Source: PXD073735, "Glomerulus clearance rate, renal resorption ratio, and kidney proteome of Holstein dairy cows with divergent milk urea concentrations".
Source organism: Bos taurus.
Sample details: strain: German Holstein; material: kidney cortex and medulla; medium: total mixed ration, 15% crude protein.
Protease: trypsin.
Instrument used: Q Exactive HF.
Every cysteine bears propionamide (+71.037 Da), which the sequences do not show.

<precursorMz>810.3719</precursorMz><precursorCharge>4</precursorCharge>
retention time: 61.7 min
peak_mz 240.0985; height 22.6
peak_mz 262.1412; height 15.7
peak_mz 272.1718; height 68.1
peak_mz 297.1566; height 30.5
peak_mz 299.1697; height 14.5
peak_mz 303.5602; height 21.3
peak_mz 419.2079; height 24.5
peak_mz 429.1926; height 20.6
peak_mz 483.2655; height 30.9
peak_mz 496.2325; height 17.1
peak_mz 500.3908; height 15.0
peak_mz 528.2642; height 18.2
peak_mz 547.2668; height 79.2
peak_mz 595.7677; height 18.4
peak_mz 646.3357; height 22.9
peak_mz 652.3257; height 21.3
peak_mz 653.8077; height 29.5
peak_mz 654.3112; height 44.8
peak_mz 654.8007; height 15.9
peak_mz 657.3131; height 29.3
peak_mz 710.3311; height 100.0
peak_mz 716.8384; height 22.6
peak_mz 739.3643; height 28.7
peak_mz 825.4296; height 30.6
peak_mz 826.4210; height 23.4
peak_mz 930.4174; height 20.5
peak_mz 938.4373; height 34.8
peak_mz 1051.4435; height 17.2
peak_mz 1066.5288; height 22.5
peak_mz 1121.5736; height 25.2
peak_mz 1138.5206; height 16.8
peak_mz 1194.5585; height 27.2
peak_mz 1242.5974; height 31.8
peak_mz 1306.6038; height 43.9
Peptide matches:
- VAEDLESEGLM(ox)AEEVQAVQQQEVYGAM(ox)PR (prob. 0.90)
PTMs: oxidation on M11 and oxidation on M27; Molecular formula: C135H216N36O52S2; Mass error: -6.8 ppm; Explained intensity: 45%; Cleavages seen: 8 of 28; Source protein: Spectrin alpha chain, non-erythrocytic 1 (SPTAN1, A0A3Q1N827)
Fragment ions:
peak_mz 240.0985; height 22.6; label n/a
peak_mz 262.1412; height 15.7; label n/a
peak_mz 272.1718; height 68.1; label y2
peak_mz 297.1566; height 30.5; label n/a
peak_mz 299.1697; height 14.5; label VQA internal
peak_mz 303.5602; height 21.3; label n/a
peak_mz 419.2079; height 24.5; label y3
peak_mz 429.1926; height 20.6; label n/a
peak_mz 483.2655; height 30.9; label y5-CH4SO
peak_mz 496.2325; height 17.1; label n/a
peak_mz 500.3908; height 15.0; label n/a
peak_mz 528.2642; height 18.2; label b5
peak_mz 547.2668; height 79.2; label y5
peak_mz 595.7677; height 18.4; label n/a
peak_mz 646.3357; height 22.9; label y6-CH4SO
peak_mz 652.3257; height 21.3; label n/a
peak_mz 653.8077; height 29.5; label n/a
peak_mz 654.3112; height 44.8; label n/a
peak_mz 654.8007; height 15.9; label n/a
peak_mz 657.3131; height 29.3; label b6
peak_mz 710.3311; height 100.0; label y6
peak_mz 716.8384; height 22.6; label n/a
peak_mz 739.3643; height 28.7; label n/a
peak_mz 825.4296; height 30.6; label n/a
peak_mz 826.4210; height 23.4; label n/a
peak_mz 930.4174; height 20.5; label n/a
peak_mz 938.4373; height 34.8; label y8
peak_mz 1051.4435; height 17.2; label n/a
peak_mz 1066.5288; height 22.5; label n/a
peak_mz 1121.5736; height 25.2; label n/a
peak_mz 1138.5206; height 16.8; label n/a
peak_mz 1194.5585; height 27.2; label y10
peak_mz 1242.5974; height 31.8; label n/a
peak_mz 1306.6038; height 43.9; label n/a